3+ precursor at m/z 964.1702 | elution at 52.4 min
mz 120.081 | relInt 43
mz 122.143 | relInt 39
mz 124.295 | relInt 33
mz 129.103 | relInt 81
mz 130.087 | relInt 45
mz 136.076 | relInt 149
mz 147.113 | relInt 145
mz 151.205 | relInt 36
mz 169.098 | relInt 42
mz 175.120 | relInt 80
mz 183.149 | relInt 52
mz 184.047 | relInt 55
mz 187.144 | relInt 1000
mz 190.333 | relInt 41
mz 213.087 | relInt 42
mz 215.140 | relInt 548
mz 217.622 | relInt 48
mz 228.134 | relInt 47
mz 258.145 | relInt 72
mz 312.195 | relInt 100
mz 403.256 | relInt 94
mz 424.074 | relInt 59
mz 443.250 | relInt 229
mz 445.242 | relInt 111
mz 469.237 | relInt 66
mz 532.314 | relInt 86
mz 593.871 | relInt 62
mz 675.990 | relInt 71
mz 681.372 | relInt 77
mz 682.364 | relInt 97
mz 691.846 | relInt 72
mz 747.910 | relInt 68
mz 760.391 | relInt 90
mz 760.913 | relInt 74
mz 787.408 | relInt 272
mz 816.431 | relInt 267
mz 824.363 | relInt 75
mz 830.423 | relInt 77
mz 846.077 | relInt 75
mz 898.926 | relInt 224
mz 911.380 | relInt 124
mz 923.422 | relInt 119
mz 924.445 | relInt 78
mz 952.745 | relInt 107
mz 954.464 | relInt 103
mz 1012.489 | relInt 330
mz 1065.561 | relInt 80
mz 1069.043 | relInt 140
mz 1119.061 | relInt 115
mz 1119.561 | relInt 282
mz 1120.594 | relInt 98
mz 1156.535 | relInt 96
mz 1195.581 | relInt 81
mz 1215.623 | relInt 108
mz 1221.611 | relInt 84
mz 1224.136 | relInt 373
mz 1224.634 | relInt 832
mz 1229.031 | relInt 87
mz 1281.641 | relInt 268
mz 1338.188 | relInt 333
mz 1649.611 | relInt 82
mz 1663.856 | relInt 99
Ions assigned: y1+ +K = 147.113, y4+ +NPS = 445.242, y7+ +VTD = 760.391, y12++ = 691.846, y20++ = 1119.061, y22++ +PL = 1224.136, y23++ +D = 1281.641, y24++ +L = 1338.188, b2+ +TI = 215.140, b4+ +LD = 443.250, b19++ = 1065.561, y1-H2O+ = 129.103, y1-NH3+ = 130.087, y22-NH3++ = 1215.623, a2+ = 187.144, int(DP) = 213.087, int(VQ) = 228.134, int(PLT) = 312.195, y20++ M+1 = 1119.561, y22++ M+1 = 1224.634
Putative peptide: TILDPLTLVQGNQNEDKHLVTDNPSK selected as M+1 - likely, 75%; or TILDPLTLVQGNQN[Deamidated]EDKHLVTDNPSK - unlikely, 5%
Observed mass: 2889.489 Da (M+1 peak)

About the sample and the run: Biological source: Homo sapiens. Digestion of the proteins employed trypsin. The fragments were produced by HCD.